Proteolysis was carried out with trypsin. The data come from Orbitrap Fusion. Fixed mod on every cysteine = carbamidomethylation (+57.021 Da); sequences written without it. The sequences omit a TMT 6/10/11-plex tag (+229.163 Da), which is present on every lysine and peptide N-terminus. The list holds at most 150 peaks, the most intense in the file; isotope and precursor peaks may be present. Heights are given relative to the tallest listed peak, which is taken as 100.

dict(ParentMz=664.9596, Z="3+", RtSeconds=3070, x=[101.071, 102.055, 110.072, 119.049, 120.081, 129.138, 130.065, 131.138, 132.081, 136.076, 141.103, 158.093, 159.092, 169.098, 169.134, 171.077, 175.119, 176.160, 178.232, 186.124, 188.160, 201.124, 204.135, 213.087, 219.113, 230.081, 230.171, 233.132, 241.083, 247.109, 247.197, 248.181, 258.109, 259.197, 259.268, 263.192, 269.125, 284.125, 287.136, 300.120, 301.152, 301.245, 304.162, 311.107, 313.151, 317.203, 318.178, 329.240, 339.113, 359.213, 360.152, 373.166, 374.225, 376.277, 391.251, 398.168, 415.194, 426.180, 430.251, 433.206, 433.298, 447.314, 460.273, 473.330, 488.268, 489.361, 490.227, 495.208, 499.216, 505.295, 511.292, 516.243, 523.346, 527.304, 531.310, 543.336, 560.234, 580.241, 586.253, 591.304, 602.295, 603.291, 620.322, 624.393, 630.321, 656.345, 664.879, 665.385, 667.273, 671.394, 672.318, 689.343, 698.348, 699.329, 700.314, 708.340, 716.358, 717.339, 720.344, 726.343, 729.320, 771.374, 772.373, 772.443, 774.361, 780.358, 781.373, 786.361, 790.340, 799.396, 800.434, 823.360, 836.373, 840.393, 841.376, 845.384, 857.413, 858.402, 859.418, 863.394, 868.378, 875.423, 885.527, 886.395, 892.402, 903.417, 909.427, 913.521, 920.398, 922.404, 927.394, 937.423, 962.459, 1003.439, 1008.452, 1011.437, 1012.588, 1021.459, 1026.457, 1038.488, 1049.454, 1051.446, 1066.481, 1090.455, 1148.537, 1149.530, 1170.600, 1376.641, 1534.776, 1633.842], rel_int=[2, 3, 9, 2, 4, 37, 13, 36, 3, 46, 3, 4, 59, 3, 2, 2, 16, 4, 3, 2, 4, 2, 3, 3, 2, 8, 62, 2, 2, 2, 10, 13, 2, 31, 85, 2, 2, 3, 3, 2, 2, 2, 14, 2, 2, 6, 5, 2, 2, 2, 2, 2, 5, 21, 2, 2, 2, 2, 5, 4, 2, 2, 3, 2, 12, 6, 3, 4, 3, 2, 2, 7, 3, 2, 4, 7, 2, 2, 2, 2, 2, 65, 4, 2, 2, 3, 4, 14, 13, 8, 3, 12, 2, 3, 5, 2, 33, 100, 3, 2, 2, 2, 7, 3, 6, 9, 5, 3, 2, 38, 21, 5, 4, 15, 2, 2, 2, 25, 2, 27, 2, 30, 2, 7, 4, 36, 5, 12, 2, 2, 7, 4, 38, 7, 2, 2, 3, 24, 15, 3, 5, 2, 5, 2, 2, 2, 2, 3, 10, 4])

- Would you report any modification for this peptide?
  Yes. To be listed: oxidation on M8 and oxidation on M11.

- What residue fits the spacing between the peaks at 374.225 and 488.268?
  Observed difference: 114.043. Matching residue: asparagine (N). Residue mass: 114.043.

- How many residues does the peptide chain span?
  Residues: 14.

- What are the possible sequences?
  {"SGNDNWYM[+15.9949]LSM[+15.9949]EER": "secure, 99%"}

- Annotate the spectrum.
  175.119 (y1) | 304.162 (y2) | 433.206 (y3) | 580.241 (y4) | 667.273 (y5) | 780.358 (y6) | 927.394 (y7) | 1090.455 (y8) | 317.203 (b1) | 374.225 (b2) | 488.268 (b3) | 603.291 (b4) | 717.339 (b5) | 903.417 (b6) | 1066.481 (b7) | 158.093 (y1-NH3) | 287.136 (y2-NH3) | 415.194 (y3-H2O) | 516.243 (y4-CH4SO) | 716.358 (y6-CH4SO) | 863.394 (y7-CH4SO) | 1026.457 (y8-CH4SO) | 699.329 (b5-H2O) | 700.314 (b5-NH3) | 886.395 (b6-NH3) | 1049.454 (b7-NH3) | 460.273 (a3) | 689.343 (a5) | 875.423 (a6) | 1038.488 (a7) | 102.055 (Imm-E) | 136.076 (Imm-Y) | 159.092 (Imm-W) | 230.171 (tag ion) | 129.138 (reporter) | 131.138 (reporter)

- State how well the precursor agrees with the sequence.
  Theoretical m/z = 664.9591, thus error = +0.7 ppm.

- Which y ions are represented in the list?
  y1, y2, y3, y4, y5, y6, y7 and y8.

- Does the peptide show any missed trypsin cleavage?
  No.

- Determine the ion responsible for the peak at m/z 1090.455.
  The peak at m/z 1090.455 belongs to y8, i.e. the last 8 residues (YMLSMEER), charge 1+.